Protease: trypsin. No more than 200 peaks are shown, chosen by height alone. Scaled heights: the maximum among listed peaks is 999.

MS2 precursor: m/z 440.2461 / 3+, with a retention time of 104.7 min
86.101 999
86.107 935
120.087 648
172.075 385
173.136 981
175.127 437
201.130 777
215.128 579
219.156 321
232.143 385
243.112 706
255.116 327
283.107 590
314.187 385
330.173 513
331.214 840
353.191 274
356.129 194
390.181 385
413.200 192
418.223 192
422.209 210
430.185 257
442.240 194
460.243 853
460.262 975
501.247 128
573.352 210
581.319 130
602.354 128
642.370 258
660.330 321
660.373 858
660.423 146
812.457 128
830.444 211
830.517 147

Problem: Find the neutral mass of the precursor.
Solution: First m/z − 1.00728, then × 3: 1317.716 Da.

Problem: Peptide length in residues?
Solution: Its length is 13 residues.

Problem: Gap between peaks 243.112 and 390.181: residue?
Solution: A gap of 147.069 fits phenylalanine (F), residue mass 147.068.

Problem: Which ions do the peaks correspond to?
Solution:
y1 175.13
y2 232.14
y3 331.21
y4 460.26
y5 573.35
y6 660.37
b2 172.08
b3 243.11
b4 390.18
y3-NH3 314.19
y4-H2O 442.24
y6-H2O 642.37
y8-H2O 812.46
SLE internal 330.17

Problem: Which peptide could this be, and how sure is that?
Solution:
#1 NGAFVGISLEVGR [firm, 99%]

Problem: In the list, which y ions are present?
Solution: y1, y2, y3, y4, y5 and y6.

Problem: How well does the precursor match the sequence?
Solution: Expected m/z 440.2420; deviation +9.4 ppm.